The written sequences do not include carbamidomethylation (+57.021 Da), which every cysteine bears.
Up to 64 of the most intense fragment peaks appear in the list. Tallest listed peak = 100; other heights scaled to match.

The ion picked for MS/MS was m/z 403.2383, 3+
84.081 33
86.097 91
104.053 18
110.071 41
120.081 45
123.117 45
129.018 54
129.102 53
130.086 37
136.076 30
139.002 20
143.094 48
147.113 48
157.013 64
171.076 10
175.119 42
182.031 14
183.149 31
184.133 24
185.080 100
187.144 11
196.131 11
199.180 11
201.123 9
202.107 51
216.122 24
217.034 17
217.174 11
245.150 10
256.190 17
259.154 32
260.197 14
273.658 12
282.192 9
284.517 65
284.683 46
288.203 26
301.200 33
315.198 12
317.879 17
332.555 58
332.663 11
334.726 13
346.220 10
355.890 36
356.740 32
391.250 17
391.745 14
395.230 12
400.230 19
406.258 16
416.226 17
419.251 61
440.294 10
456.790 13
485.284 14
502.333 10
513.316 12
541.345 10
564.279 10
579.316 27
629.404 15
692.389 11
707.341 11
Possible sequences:
- [Delta:H(2)C(2)]-RVHPISTMIK, fair, 80%
- anything else, speculative, 20%
Peak annotations: Imm-L/I = 86.097, b(3) = 419.251, y(1)-H2O = 129.102, y(1) = 147.113, Imm-H = 110.071, y(1)-NH3 = 130.086, Imm-K-NH3 = 84.081, y(5) = 579.316, b(7)-H2O²⁺ = 400.230, Imm-M = 104.053, y(2) = 260.197, y(7)²⁺ = 395.230, b(5)²⁺ = 315.198, b(3)-H2O²⁺ = 201.123, b(2) = 282.192

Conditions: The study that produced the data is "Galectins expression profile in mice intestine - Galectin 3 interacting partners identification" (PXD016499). Derived from Mus musculus. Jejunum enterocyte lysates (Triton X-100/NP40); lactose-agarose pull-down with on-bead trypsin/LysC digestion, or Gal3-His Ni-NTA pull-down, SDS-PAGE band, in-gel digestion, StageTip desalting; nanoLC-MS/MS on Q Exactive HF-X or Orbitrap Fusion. Sample details: strain: C57BL/6; material: jejunum enterocytes. Peptides were generated by digestion with trypsin. Note that fragmentation was by HCD.